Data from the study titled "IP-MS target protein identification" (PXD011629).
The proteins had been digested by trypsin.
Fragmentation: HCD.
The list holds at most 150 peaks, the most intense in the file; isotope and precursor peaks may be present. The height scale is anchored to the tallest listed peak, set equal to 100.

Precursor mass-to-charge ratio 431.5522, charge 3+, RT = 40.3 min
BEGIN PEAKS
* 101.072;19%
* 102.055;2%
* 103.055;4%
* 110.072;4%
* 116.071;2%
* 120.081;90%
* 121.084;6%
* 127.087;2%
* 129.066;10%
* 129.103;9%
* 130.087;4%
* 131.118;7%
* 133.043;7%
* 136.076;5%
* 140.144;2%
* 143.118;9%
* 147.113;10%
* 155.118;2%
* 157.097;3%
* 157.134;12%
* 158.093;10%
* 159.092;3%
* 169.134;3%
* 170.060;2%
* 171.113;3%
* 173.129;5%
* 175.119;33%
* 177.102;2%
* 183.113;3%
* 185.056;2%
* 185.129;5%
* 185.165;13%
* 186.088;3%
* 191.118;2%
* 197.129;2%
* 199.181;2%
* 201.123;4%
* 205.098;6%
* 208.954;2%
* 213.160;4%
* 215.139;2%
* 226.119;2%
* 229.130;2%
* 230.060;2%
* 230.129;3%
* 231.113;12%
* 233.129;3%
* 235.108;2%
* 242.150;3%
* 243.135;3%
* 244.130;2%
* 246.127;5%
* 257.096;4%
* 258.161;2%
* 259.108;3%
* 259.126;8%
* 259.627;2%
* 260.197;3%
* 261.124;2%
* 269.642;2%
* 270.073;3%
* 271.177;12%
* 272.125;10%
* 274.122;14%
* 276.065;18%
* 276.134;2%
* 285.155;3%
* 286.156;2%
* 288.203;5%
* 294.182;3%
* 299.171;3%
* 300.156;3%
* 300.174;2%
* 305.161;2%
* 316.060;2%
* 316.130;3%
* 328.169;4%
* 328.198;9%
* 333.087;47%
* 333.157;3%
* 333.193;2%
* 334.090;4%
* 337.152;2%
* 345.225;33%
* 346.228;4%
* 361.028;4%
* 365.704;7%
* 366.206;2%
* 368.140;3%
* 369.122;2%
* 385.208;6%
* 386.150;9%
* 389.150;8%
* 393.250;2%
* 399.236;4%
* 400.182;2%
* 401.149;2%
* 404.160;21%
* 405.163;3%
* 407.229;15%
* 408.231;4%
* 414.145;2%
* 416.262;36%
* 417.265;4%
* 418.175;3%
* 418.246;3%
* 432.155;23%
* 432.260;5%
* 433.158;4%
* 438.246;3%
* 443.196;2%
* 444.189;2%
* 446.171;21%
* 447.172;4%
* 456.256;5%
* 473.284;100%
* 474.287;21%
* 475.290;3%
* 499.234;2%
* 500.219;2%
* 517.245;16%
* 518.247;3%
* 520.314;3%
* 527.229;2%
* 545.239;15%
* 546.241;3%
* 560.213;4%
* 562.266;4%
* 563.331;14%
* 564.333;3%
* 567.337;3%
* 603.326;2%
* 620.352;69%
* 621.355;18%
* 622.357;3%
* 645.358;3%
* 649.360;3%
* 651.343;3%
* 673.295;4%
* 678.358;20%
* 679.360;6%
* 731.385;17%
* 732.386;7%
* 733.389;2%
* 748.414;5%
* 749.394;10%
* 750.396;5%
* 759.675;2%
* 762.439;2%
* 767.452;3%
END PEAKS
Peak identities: y1 175.12, y2 288.20, y3 345.23, y4 416.26, y5 473.28, y6 620.35, y7 748.41, b2 274.12, b3 389.15, b4 446.17, b5 545.24, b6 673.30, y1-NH3 158.09, y2-NH3 271.18, y3-NH3 328.20, y4-NH3 399.24, y5-NH3 456.26, y6-NH3 603.33, y7-NH3 731.39, b5-H2O 527.23, a2 246.13, a4 418.18, a5 517.25, GA internal 129.07, GV-CO internal 129.10, GI-CO internal 143.12, GV internal 157.10, GI internal 171.11, FG-CO internal 177.10, GAG internal 186.09, FG internal 205.10, AGI internal 242.15, DGV internal 272.13, C[+57.0215]D internal 276.07, QF internal 276.13, GVQ internal 285.16, GAGI internal 299.17, C[+57.0215]DG internal 333.09, QFG internal 333.16, DGVQ internal 400.18, C[+57.0215]DGV internal 432.16, immonium Q 101.07, immonium F 120.08, immonium C(cam) 133.04, immonium F isotope 121.08, C[+57.0215]DG internal isotope 334.09, y3 isotope 346.23, y4 isotope 417.27, C[+57.0215]DGV internal isotope 433.16, b4 isotope 447.17, y5 isotope 474.29, y5 2nd isotope 475.29, a5 isotope 518.25, b5 isotope 546.24, y6 isotope 621.36, y6 2nd isotope 622.36, y7-NH3 isotope 732.39, y7-NH3 2nd isotope 733.39
First choice: IC[+57.0215]DGVQFGAGIR (99%)
Modified residues: carbamidomethylation on C2; Elemental formula: C55H89N17O17S; Error: +0.4 ppm; Explained intensity: 67%; Bonds covered: 10 of 11; Observed mass: 1291.635 Da